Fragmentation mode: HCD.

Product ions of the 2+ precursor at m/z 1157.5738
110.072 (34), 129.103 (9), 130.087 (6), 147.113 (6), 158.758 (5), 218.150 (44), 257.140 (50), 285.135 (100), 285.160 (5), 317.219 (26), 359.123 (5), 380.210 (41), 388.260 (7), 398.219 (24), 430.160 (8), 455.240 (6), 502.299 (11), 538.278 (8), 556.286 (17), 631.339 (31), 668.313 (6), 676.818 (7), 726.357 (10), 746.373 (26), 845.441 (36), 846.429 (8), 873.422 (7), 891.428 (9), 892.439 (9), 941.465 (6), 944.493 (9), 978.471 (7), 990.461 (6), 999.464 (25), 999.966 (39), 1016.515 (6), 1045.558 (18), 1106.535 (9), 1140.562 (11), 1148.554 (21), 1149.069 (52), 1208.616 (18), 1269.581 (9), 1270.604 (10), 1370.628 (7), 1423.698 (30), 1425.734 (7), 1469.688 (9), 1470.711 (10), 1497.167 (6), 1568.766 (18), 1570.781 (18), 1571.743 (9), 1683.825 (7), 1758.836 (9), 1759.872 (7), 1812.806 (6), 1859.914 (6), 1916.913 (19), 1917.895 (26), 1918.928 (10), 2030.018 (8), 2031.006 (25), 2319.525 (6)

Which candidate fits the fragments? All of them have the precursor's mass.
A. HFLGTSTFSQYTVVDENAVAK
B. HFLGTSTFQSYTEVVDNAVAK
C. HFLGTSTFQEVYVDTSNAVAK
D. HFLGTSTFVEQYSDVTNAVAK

A. Compare the matched b and y ions: 30 for A, 23 for B, 18 for C and 17 for D.

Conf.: almost certain
Peak assignments: y1 +K (147.113) | y2 +A (218.150) | y3 +V (317.219) | y4 +A (388.260) | y5 +N (502.299) | y6 +E (631.339) | y7 +D (746.373) | y8 +V (845.441) | y9 +V (944.493) | y10 +T (1045.558) | y11 +Y (1208.616) | y13 +SQ (1423.698) | y14 +F (1570.781) | y16 +ST (1758.836) | y17 +T (1859.914) | y18 +G (1916.913) | y19 +L (2030.018) | b2 +HF (285.135) | b3 +L (398.219) | b4 +G (455.240) | b5 +T (556.286) | b8 +STF (891.428) | b9 +S (978.471) | b10 +Q (1106.535) | b11 +Y (1269.581) | b12 +T (1370.628) | b13 +V (1469.688) | b14 +V (1568.766) | b15 +D (1683.825) | b18++ +ENA (999.464) | y1-H2O (129.103) | y1-NH3 (130.087) | b3-H2O (380.210) | b5-H2O (538.278) | b7-H2O (726.357) | b8-H2O (873.422) | b12-H2O++ (676.818) | b18-H2O++ (990.461) | a2 (257.140) | prec-H2O++ (1148.554) | prec-NH3++ (1149.069) | internal DENA (430.160) | Imm-H (110.072) | b18++ isotope (999.966)